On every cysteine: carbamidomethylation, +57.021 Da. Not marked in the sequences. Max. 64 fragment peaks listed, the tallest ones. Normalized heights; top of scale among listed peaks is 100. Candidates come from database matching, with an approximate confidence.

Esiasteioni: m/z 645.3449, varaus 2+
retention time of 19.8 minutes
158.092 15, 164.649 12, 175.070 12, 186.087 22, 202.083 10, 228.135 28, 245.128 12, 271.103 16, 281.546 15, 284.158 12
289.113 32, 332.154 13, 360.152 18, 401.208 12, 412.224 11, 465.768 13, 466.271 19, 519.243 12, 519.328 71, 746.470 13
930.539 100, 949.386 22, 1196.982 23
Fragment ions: {"internal NA-CO": 158.092, "b2": 175.070, "internal NA": 186.087, "internal SN": 202.083, "internal VQ": 228.135, "internal PF": 245.128, "b3-H2O": 271.103, "internal PSV": 284.158, "b3": 289.113, "a4": 332.154, "b4": 360.152, "y8 2+": 465.768, "y4": 519.328, "y8": 930.539}
Peptide candidates: {"SSNAPSVQPFKK": 0.90}
Chemical formula: C57H92N16O18 | Precursor mass error: -1.8 ppm | Intensity explained: 73% | Cleavages seen: 4 of 11 | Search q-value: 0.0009 | Observed mass: 1288.675 Da | Order taken from the database: P5-Q8, P9-K12

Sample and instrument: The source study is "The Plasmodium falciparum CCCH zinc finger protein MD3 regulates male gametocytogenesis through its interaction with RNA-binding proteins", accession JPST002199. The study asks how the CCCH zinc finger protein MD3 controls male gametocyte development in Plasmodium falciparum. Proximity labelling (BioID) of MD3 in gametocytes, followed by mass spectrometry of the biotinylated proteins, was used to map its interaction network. Enzyme: trypsin. Frag. method: HCD.